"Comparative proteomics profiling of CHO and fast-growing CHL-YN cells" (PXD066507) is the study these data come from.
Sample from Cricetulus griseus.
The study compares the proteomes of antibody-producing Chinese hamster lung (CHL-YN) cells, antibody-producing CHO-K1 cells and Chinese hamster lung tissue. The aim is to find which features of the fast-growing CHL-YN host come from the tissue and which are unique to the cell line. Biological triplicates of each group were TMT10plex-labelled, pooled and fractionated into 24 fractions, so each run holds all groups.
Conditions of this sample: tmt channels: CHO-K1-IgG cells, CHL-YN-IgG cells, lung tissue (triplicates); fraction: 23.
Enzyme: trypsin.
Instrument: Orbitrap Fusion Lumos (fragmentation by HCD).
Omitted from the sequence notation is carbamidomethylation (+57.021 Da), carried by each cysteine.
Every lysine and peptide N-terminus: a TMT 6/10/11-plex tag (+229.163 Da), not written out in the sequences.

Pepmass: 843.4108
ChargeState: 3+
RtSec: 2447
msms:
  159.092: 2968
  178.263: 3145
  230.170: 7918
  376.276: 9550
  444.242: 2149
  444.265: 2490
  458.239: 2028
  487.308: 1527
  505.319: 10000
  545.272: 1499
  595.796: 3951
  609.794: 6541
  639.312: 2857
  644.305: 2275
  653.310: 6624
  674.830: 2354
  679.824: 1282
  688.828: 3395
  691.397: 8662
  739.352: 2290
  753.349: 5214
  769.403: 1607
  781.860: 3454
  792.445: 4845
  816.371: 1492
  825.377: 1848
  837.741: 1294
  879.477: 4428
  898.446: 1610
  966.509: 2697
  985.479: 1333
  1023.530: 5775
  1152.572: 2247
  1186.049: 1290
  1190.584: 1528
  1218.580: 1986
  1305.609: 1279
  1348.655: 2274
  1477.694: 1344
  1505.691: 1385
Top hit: VDRGEESSESAEGSSTWEK
Confidence in the match: 0.99
Competing matches: nothing close
Modifications: only the fixed ones
Chemical formula: C99[13C]8H168N26[15N]2O42
Mass error: +1.0 ppm
Matched intensity: 85%
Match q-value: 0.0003
Residues the ladder does not order: V1-D2, R3-E6
What each peak is: 159.092 = W immonium | 230.170 = whole tag | 376.276 = y1 | 444.265 = b2 | 458.239 = b6(2+) | 487.308 = y2-H2O | 505.319 = y2 | 545.272 = b8(2+) | 609.794 = b9(2+) | 644.305 = b10-H2O(2+) | 653.310 = b10(2+) | 679.824 = b11-H2O(2+) | 688.828 = b11(2+) | 691.397 = y3 | 753.349 = b12(2+) | 769.403 = b5-NH3 | 781.860 = b13(2+) | 792.445 = y4 | 816.371 = b14-H2O(2+) | 825.377 = b14(2+) | 837.741 = precursor-NH3(3+) | 879.477 = y5 | 898.446 = b6-NH3 | 966.509 = y6 | 985.479 = b7-NH3 | 1023.530 = y7 | 1152.572 = y8 | 1190.584 = a9 | 1218.580 = b9 | 1305.609 = b10 | 1477.694 = a12 | 1505.691 = b12